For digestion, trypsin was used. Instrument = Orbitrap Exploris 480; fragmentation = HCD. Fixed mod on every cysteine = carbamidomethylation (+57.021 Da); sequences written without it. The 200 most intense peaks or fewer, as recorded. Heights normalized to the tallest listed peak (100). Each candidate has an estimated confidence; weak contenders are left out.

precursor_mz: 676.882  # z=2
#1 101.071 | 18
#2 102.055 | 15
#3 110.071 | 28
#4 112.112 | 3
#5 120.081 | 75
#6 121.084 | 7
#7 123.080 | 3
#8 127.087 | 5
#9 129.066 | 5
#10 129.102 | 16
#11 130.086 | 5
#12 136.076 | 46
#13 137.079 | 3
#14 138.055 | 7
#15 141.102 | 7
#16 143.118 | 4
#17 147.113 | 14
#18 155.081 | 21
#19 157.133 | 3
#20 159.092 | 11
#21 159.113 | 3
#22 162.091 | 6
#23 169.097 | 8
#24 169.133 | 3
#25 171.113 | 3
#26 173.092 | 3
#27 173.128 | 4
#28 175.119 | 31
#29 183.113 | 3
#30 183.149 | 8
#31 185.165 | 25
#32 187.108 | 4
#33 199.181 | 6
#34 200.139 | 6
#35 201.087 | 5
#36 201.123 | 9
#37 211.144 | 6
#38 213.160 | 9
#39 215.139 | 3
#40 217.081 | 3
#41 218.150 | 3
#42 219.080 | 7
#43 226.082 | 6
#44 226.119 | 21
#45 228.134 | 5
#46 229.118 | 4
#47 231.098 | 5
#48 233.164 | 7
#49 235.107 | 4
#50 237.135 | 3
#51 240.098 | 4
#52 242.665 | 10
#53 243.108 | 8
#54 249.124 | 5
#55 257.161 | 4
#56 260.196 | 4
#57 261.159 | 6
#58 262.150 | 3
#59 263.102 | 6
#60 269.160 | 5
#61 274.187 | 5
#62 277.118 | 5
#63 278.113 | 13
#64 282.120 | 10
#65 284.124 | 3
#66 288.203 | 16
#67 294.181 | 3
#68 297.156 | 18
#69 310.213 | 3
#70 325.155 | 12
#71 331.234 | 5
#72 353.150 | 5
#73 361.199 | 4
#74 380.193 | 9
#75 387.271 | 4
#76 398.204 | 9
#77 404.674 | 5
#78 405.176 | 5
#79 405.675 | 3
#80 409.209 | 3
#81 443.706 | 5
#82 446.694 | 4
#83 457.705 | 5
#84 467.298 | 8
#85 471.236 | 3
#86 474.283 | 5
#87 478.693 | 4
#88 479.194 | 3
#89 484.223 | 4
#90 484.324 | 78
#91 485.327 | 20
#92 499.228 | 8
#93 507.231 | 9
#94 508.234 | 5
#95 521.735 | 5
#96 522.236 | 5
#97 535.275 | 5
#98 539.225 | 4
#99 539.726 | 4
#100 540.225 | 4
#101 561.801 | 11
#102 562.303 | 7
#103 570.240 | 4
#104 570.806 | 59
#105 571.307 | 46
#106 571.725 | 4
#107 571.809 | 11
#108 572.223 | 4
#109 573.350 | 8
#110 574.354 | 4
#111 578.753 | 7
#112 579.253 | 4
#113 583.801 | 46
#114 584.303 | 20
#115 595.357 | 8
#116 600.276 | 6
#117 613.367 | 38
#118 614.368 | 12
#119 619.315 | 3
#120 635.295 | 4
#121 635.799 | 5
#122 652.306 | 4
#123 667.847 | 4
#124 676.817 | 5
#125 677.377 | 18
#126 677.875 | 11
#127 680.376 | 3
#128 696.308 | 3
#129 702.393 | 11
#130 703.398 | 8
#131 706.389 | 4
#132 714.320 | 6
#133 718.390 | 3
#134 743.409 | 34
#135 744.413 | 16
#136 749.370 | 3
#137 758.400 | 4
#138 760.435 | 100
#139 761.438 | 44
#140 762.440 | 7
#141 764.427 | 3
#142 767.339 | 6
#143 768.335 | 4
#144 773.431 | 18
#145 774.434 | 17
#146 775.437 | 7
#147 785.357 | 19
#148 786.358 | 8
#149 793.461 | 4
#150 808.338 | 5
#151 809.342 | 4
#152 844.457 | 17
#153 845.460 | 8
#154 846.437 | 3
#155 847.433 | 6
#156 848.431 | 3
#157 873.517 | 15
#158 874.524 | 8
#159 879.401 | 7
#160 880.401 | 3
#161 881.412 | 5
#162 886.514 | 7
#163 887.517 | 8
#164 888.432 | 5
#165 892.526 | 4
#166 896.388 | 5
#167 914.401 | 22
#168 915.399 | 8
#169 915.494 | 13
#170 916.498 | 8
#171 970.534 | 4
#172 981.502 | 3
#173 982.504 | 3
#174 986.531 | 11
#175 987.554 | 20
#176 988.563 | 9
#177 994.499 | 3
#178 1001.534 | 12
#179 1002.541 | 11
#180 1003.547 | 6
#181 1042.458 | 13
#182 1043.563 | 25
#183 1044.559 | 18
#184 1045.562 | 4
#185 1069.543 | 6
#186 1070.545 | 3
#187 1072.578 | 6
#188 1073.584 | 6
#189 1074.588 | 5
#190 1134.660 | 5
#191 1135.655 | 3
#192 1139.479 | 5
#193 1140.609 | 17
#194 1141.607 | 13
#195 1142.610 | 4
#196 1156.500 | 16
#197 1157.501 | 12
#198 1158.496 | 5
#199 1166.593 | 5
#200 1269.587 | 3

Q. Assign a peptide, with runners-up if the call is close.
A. VLPGAATPWEALK
Confidence in the match: 99%

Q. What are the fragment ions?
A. {"102.055": "immonium E", "129.102": "y1-H2O", "130.086": "y1-NH3", "147.113": "y1", "159.092": "immonium W", "185.165": "a2", "213.160": "b2", "260.196": "y2", "310.213": "b3", "331.234": "y3", "561.801": "y11-H2O^2", "562.303": "y11-H2O^2 M+1", "570.806": "y11^2", "571.307": "y11^2 M+1", "571.809": "y11^2 M+2", "743.409": "y6", "744.413": "y6 M+1", "844.457": "y7", "845.460": "y7 M+1", "915.494": "y8", "916.498": "y8 M+1", "986.531": "y9", "1140.609": "y11", "1141.607": "y11 M+1", "1142.610": "y11 M+2"}
Probable second peptide in the scan: FDVHTNAEQNLFEPIVR [z=3] - y1 175.119, b2 263.102, y2 274.187, y3 387.271, y4 484.324, b4 499.228, b5 600.276, y5 613.367, b6 714.320, y6 760.435, b7 785.357, y7 873.517, b8 914.401, b9 1042.458, b10 1156.500, b11 1269.587